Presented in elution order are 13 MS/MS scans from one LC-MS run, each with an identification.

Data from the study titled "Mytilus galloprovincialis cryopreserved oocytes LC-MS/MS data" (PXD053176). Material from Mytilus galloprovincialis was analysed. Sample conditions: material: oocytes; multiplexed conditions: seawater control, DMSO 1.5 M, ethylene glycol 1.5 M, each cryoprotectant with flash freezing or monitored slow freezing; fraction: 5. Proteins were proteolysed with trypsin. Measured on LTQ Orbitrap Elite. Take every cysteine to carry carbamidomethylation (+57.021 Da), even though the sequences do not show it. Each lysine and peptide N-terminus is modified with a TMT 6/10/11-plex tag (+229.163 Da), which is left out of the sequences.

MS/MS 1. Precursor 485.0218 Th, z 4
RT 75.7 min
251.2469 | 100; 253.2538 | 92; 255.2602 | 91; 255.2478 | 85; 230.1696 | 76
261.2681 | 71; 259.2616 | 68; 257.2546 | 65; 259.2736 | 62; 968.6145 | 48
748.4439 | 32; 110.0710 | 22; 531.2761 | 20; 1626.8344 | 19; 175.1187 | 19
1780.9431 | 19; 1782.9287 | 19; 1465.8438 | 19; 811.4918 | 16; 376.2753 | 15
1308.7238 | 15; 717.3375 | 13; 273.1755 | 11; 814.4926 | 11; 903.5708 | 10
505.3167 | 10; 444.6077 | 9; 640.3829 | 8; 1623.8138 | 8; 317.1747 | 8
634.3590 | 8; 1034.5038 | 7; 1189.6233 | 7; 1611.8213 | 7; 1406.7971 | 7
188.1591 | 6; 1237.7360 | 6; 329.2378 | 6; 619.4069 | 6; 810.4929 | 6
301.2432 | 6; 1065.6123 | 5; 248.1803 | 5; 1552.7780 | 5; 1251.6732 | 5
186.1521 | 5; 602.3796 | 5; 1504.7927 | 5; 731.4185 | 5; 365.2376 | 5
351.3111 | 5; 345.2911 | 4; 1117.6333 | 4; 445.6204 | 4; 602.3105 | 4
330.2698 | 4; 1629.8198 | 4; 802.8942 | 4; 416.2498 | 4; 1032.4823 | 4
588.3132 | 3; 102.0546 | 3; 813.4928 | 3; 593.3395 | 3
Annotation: y1 175.1187, y3 619.4069, y4 748.4439, y8 1406.7971, b1 416.2498, b2 531.2761, b3 602.3105, b4 717.3375, b6 1189.6233, y3-NH3 602.3796, y4-NH3 731.4185, y9-NH3 1504.7927, immonium E 102.0546, whole tag 230.1696
Proposed peptides: {"WDADKDESKR": "probable, 90%"}
Chemical formula: C76[13C]12H140N19[15N]3O26
Stretches of unproven order: K5-D6, S8-K9

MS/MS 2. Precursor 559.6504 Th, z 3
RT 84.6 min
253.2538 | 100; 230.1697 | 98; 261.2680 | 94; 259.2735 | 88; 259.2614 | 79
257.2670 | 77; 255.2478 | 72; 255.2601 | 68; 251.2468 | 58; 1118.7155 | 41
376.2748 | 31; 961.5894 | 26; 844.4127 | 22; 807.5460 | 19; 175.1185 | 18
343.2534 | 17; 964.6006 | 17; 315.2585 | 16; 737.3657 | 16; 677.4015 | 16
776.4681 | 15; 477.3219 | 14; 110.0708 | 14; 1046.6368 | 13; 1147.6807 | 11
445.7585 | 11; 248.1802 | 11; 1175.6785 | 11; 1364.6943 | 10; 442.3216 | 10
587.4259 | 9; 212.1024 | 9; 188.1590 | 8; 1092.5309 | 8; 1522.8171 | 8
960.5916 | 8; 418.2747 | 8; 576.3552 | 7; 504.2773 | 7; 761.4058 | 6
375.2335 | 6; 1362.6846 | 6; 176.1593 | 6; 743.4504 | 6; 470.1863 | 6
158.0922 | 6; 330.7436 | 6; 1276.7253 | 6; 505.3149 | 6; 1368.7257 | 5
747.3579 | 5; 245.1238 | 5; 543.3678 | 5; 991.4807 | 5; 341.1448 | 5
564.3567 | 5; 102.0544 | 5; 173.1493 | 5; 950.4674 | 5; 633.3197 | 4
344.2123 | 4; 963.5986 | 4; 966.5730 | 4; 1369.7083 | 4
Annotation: y1 376.2748, y2 477.3219, b1 344.2123, b4 737.3657, b6 950.4674, immonium E 102.0544, immonium H 110.0708, whole tag 230.1697
Proposed peptides: {"NYTEVNLHTK": "probable, 90%"}
Chemical formula: C69[13C]8H123N17[15N]2O22
Stretches of unproven order: Y2-E4, V5-N6, L7-H8
Likely interfering peptide: KTFPNEELSR (3+, m/z 560.32): y1 175.1185, y3 375.2335, y4 504.2773, y5 633.3197, y6 747.3579, y7 844.4127, y8 991.4807, b5 1046.6368, y9 1092.5309, b6 1175.6785

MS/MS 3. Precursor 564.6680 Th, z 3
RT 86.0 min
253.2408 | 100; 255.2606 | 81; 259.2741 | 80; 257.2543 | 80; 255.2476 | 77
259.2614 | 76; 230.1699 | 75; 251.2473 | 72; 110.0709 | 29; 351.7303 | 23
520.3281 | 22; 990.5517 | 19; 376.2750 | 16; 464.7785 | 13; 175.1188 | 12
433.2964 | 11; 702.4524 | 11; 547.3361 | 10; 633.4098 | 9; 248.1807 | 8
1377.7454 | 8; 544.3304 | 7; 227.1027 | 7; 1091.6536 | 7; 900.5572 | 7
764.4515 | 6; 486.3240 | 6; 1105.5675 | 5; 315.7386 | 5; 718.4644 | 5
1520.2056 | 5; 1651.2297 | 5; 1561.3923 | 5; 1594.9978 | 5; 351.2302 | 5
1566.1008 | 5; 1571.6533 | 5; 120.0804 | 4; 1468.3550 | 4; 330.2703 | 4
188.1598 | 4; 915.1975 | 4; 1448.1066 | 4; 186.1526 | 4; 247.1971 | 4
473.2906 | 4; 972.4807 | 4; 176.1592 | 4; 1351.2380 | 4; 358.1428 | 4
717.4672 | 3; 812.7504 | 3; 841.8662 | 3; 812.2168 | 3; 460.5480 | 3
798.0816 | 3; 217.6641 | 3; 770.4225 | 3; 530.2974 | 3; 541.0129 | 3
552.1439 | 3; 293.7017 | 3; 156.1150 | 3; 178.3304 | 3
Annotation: y1 376.2750, y2 433.2964, y3 520.3281, y4 633.4098, y5 764.4515, y7 990.5517, y8 1105.5675, b2 702.4524, b2++ 351.7303, b4++ 464.7785, b5++ 530.2974, whole tag 230.1699
Proposed peptides: {"KDPEMISGK": "probable, 90%"}
Chemical formula: C66[13C]12H133N14[15N]3O21S
Stretches of unproven order: P3-E4

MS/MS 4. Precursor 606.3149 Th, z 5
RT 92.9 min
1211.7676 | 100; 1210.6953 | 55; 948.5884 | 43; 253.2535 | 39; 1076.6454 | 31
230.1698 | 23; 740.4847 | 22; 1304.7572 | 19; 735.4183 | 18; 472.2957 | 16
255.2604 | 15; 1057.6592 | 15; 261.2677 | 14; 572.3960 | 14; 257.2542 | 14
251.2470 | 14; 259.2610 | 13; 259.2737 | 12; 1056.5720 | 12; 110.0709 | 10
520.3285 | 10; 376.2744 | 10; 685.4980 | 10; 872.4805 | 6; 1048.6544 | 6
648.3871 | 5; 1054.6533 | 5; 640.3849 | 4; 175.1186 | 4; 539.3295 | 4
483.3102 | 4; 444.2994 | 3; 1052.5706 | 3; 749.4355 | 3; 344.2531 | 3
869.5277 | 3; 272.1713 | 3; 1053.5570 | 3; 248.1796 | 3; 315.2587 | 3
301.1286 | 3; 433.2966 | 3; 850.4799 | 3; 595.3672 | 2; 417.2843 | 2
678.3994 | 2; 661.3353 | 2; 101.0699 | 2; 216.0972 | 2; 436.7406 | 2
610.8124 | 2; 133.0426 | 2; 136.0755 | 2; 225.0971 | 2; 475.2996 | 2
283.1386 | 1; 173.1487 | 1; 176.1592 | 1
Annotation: y1 376.2744, y2 433.2966, y3 520.3285, y4 648.3871, y5 735.4183, y6 872.4805, y6++ 436.7406, y9++ 610.8124, y10++ 661.3353, b3++ 417.2843, b4 948.5884, b5 1076.6454, b6++ 595.3672, b7 1304.7572, a5 1048.6544, immonium Q 101.0699, immonium H 110.0709, immonium C(cam) 133.0426, immonium Y 136.0755, whole tag 230.1698
Proposed peptides: {"VKFDQIDNQCTNAYHSQSGK": "confident, 99%"}
Chemical formula: C122[13C]12H210N33[15N]3O41S
Stretches of unproven order: V1-F3, N8-C10, N12-Y14

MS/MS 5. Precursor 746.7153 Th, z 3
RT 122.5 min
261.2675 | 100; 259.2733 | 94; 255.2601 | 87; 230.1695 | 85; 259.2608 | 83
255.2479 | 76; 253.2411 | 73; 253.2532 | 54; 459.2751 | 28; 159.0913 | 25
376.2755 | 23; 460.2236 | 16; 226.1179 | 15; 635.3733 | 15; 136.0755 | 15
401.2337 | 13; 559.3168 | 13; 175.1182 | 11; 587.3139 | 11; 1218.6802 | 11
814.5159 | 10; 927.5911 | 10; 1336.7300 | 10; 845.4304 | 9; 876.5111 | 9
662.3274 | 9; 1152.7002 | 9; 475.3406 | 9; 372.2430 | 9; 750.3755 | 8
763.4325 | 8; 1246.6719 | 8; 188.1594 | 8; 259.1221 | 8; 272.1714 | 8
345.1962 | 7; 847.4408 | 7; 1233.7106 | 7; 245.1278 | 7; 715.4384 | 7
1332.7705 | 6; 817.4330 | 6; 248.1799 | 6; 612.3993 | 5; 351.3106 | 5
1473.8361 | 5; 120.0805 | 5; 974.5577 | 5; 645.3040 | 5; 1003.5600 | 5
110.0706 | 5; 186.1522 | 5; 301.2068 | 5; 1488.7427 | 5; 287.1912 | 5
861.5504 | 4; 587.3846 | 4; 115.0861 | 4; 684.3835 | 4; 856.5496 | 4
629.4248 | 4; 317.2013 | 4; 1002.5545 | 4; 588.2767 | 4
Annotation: y1 175.1182, y2 272.1714, y3 629.4248, y5 856.5496, y10 1488.7427, b1 287.1912, b2 401.2337, b3 587.3139, b4 750.3755, y3-NH3 612.3993, a3 559.3168, immonium Y 136.0755, immonium W 159.0913, whole tag 230.1695
Proposed peptides: {"GNWYWDTDDNIKPR": "probable, 90%"}
Chemical formula: C96[13C]8H150N24[15N]2O29
Stretches of unproven order: W5-D9, N10-I11
Likely interfering peptide: DDQGKPFILQCVK (3+, m/z 745.76): y1 376.2755, b2 460.2236, y2 475.3406, y3 635.3733, b4 645.3040, y4 763.4325, y5 876.5111, b5 1002.5545, b7 1246.6719

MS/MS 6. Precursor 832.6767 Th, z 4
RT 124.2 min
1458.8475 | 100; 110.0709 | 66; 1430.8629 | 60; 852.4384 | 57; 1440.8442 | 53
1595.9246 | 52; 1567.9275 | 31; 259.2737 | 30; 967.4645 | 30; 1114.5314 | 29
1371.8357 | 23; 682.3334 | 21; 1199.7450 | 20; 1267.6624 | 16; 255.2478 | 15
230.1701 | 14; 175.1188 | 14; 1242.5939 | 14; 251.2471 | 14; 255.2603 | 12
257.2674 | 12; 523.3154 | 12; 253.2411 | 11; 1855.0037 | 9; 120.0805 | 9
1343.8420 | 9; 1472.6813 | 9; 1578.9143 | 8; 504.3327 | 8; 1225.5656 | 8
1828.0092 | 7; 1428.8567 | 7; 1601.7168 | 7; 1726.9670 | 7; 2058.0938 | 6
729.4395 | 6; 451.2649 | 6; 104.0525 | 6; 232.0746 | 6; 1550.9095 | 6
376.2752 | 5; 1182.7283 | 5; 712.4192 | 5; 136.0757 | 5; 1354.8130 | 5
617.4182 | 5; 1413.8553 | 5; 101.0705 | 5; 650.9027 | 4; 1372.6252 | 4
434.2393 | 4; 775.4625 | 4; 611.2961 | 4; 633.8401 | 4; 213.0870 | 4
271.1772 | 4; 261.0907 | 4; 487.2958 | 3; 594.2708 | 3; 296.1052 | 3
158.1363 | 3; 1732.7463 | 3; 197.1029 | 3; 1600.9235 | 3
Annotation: y1 175.1188, y3 451.2649, y4 611.2961, y5 682.3334, y7 852.4384, y8 967.4645, y9 1114.5314, y10 1242.5939, y12 1472.6813, y13 1601.7168, b6 1199.7450, b7++ 650.9027, b8 1371.8357, b10 1595.9246, b11 1726.9670, y2-NH3 271.1772, y3-NH3 434.2393, y4-NH3 594.2708, y10-NH3 1225.5656, b6-NH3 1182.7283, b8-NH3 1354.8130, b9-H2O 1440.8442, a8 1343.8420, a10 1567.9275, internal-AC 232.0746, internal-ME 261.0907, immonium Q 101.0705, immonium M 104.0525, immonium H 110.0709, immonium F 120.0805, immonium Y 136.0757, whole tag 230.1701
Proposed peptides: {"KVLREDTASHMETEQFDGIACYLR": "confident, 99%"}
Chemical formula: C138[13C]8H233N37[15N]2O45S2
Stretches of unproven order: K1-D6, S9-H10, T13-E14, G18-I19, Y22-L23

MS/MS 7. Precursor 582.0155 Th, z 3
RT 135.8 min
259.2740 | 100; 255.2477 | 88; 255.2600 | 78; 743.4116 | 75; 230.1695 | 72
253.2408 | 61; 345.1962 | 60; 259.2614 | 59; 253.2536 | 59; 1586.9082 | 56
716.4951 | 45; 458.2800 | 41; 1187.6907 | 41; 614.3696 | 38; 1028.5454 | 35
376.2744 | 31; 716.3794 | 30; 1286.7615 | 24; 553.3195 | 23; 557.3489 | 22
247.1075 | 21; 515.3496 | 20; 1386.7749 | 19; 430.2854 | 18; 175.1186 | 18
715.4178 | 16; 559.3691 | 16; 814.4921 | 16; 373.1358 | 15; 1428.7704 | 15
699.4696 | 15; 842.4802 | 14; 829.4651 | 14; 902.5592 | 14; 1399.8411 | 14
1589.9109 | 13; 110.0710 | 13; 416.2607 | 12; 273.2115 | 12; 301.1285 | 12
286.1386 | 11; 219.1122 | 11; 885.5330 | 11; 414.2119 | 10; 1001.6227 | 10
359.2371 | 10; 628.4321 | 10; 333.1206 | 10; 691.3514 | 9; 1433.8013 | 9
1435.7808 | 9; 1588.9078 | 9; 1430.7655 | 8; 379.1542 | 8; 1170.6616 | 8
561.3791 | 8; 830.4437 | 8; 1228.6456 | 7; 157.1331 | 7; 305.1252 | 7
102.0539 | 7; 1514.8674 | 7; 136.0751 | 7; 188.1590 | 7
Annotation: y1 376.2744, y4 716.4951, y5++ 416.2607, y6 902.5592, y7 1001.6227, y9 1187.6907, y10 1286.7615, y11 1399.8411, b1 345.1962, b2 458.2800, b3 557.3489, b4 614.3696, b5 743.4116, b6 842.4802, b8 1028.5454, y2-NH3 515.3496, y3-NH3 628.4321, y4-NH3 699.4696, y5-NH3 814.4921, y6-NH3 885.5330, y9-NH3 1170.6616, a2 430.2854, a5 715.4178, internal-VGE 286.1386, immonium E 102.0539, whole tag 230.1695
Proposed peptides: {"DIVGEVADAIRK": "confident, 99%"}
Chemical formula: C71[13C]8H136N18[15N]2O23
Stretches of unproven order: A9-R11

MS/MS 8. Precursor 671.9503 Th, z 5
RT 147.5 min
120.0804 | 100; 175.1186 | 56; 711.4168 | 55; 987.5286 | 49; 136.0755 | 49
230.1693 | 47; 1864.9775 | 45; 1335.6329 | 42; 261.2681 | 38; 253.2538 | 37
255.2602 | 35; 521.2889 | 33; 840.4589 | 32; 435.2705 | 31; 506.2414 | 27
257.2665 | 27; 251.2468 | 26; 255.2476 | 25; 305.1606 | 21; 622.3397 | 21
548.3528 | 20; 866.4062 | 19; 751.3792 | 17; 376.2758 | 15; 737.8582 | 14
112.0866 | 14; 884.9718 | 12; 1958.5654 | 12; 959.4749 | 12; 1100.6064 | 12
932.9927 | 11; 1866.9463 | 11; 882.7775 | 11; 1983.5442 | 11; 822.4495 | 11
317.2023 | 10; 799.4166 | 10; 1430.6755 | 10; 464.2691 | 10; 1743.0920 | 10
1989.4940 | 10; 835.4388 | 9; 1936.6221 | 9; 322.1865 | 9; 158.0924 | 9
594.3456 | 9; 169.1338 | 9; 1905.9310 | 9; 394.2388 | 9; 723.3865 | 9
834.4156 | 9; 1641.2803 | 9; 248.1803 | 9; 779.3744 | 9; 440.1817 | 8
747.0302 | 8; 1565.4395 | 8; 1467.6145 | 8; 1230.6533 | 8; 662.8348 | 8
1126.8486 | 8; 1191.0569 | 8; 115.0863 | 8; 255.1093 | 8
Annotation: y1 175.1186, y2 322.1865, y3 435.2705, y4 548.3528, y5 711.4168, y6 840.4589, y7 987.5286, y8 1100.6064, y12++ 799.4166, y15 1864.9775, y15++ 932.9927, b1 317.2023, b2 464.2691, b3 521.2889, b4 622.3397, b5 751.3792, b6 866.4062, b10 1335.6329, y1-NH3 158.0924, y2-NH3 305.1606, y6-H2O 822.4495, b11-NH3++ 737.8582, a4 594.3456, a5 723.3865, internal-FEY 440.1817, immonium R-NH3 112.0866, immonium F 120.0804, immonium Y 136.0755, whole tag 230.1693
Proposed peptides: {"SFGTEDRPTDRPVAPRDEIFEYIIFR": "confident, 99%"}
Chemical formula: C149[13C]4H232N39[15N]O45
Stretches of unproven order: R7-D10, P12-A14, P15-E18

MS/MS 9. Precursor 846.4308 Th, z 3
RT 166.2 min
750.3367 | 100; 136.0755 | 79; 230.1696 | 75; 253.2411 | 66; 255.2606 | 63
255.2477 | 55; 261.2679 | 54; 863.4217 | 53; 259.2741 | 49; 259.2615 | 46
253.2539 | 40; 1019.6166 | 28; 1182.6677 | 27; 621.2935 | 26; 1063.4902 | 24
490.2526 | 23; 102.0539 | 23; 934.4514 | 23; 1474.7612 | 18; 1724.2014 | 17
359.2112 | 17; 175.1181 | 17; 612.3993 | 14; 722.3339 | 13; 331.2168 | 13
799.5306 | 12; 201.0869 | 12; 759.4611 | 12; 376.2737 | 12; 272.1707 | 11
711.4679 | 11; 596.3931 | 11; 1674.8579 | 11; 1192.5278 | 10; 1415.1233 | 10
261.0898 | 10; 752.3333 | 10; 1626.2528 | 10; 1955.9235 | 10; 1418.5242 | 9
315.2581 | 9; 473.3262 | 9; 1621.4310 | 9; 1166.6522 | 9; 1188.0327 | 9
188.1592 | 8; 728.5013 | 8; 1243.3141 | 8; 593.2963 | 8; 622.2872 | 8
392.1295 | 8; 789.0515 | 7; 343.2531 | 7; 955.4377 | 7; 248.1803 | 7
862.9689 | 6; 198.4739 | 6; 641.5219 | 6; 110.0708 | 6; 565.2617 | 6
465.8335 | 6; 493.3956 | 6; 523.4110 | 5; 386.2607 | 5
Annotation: y1 175.1181, y2 272.1707, y4 728.5013, y5 799.5306, y7 1019.6166, y8 1182.6677, y10 1474.7612, y12 1674.8579, b1 359.2112, b2 490.2526, b3 621.2935, b4 750.3367, b5 863.4217, b6 934.4514, b7 1063.4902, b8 1192.5278, y3-NH3 612.3993, y4-NH3 711.4679, a1 331.2168, a3 593.2963, a4 722.3339, internal-AE 201.0869, internal-ME 261.0898, internal-MME 392.1295, immonium E 102.0539, immonium Y 136.0755, whole tag 230.1696
Proposed peptides: {"EMMELAEEYYGYAVKPR": "confident, 99%"}
Chemical formula: C109[13C]8H179N23[15N]2O33S2
Stretches of unproven order: G11-Y12, V14-K15

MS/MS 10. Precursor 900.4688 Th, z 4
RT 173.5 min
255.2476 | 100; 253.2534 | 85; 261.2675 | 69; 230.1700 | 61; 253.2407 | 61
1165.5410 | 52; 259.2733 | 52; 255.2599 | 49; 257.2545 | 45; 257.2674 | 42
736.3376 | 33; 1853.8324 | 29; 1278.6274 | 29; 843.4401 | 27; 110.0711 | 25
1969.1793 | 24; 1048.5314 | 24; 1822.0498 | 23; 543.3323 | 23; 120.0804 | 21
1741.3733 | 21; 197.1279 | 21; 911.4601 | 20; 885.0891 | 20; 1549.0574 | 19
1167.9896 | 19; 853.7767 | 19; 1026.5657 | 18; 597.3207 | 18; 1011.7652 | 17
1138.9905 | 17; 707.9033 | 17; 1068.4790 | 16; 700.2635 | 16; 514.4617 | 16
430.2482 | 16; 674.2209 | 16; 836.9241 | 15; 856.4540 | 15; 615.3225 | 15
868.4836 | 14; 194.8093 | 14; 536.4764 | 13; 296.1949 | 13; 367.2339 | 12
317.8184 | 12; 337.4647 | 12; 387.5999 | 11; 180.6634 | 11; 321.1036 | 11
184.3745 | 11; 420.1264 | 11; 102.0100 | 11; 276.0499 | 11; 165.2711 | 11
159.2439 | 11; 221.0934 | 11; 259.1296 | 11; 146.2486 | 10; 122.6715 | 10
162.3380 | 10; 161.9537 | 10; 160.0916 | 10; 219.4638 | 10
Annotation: y5 736.3376, y9 1068.4790, y10 1165.5410, y11 1278.6274, b2 430.2482, b4 615.3225, b6 843.4401, b9++ 707.9033, y15-H2O++ 836.9241, b4-H2O 597.3207, immonium H 110.0711, immonium F 120.0804, whole tag 230.1700
Proposed peptides: {"AEQGIDDVKHEDLDALIIPGGFAPDYWR": "probable, 90%"}
Chemical formula: C158[13C]8H250N38[15N]2O49
Stretches of unproven order: A1-E2, Q3-G4, I5-D6, D7-K9, H10-I17, G20-A23, P24-R28

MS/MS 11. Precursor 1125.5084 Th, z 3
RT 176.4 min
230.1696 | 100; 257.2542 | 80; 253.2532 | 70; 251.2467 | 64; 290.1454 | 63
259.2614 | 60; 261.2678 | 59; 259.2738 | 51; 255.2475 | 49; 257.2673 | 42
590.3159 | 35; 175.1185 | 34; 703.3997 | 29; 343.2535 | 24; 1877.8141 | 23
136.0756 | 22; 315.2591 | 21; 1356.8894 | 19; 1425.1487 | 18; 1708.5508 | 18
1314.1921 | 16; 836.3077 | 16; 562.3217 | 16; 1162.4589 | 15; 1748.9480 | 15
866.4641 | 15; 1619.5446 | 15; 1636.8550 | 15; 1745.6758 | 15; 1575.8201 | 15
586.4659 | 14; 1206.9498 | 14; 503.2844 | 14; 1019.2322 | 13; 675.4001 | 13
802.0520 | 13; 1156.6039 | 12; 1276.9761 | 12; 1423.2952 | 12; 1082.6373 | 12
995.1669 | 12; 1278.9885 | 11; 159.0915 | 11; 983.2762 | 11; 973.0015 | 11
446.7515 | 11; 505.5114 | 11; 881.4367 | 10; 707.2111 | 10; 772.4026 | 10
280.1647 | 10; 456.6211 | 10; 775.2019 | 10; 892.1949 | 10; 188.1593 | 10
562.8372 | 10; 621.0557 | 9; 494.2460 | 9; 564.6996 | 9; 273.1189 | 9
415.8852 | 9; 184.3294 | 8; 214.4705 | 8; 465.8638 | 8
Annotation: y1 175.1185, y2 290.1454, y13 1877.8141, b1 343.2535, b2 503.2844, b3 590.3159, b4 703.3997, b5 866.4641, y2-NH3 273.1189, a1 315.2591, a3 562.3217, a4 675.4001, immonium Y 136.0756, immonium W 159.0915, whole tag 230.1696
Proposed peptides: {"LCSLYENDCIFDKFECSWSGDDR": "probable, 90%"}
Chemical formula: C140[13C]8H218N34[15N]2O48S3
Stretches of unproven order: E6-I10, F11-D21

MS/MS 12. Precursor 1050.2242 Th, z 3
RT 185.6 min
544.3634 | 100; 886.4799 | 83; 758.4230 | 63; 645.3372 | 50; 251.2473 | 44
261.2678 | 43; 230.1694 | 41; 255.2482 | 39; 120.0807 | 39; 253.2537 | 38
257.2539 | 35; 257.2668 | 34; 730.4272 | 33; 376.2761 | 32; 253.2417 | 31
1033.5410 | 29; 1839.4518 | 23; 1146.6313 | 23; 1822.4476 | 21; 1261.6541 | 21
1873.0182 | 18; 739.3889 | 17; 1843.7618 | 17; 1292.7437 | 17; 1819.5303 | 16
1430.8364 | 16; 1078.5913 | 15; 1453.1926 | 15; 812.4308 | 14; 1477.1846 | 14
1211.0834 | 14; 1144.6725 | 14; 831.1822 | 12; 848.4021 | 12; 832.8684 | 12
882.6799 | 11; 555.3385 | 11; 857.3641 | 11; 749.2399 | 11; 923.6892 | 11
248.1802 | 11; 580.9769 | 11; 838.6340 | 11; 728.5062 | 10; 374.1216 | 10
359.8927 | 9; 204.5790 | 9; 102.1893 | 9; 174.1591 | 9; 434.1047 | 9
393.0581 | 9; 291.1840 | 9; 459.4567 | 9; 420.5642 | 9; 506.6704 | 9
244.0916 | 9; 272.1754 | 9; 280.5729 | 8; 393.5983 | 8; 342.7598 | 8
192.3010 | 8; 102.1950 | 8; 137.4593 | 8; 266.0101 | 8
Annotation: y1 376.2761, y3 544.3634, y5 730.4272, b4 645.3372, b5 758.4230, b6 886.4799, b7 1033.5410, b8 1146.6313, b9 1261.6541, immonium F 120.0807, whole tag 230.1694
Proposed peptides: {"ENTALQFIDQSVFIGDSPNLGEPAK": "probable, 90%"}
Chemical formula: C135[13C]8H224N32[15N]2O45
Stretches of unproven order: E1-A4, Q10-L20, G21-E22, P23-A24

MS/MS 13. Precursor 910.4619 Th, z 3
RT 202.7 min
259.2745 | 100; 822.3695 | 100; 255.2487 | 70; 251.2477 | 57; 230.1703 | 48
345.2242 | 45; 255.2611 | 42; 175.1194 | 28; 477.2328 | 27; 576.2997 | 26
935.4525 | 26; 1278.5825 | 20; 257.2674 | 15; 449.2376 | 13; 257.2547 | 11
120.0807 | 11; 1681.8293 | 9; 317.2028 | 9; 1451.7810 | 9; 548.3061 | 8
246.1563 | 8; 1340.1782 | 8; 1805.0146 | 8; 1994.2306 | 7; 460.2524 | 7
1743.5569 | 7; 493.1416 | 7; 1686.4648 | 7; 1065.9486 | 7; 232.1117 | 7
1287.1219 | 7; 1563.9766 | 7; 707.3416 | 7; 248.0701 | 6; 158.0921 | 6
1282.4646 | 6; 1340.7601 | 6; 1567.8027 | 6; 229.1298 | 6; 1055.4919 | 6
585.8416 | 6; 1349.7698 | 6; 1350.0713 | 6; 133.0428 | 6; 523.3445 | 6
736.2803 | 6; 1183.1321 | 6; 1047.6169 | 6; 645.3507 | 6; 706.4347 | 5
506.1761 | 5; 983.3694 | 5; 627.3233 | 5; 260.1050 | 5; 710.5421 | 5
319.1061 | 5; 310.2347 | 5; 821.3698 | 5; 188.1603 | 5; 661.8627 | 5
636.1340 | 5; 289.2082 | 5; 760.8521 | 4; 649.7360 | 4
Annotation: y1 175.1194, y2 246.1563, y3 345.2242, y4 460.2524, y7 1047.6169, y10 1451.7810, y12 1681.8293, b1 317.2028, b2 477.2328, b3 576.2997, b4 707.3416, b5 822.3695, b6 935.4525, b9 1278.5825, y1-NH3 158.0921, y2-NH3 229.1298, a1 289.2082, a2 449.2376, a3 548.3061, internal-CV-CO 232.1117, internal-CV 260.1050, internal-CVMD 506.1761, immonium F 120.0807, immonium C(cam) 133.0428, whole tag 230.1703
Proposed peptides: {"SCVMDILDDFEQMKVDVAR": "confident, 99%"}
Chemical formula: C111[13C]8H195N27[15N]2O37S3
Stretches of unproven order: F10-Q12, M13-V15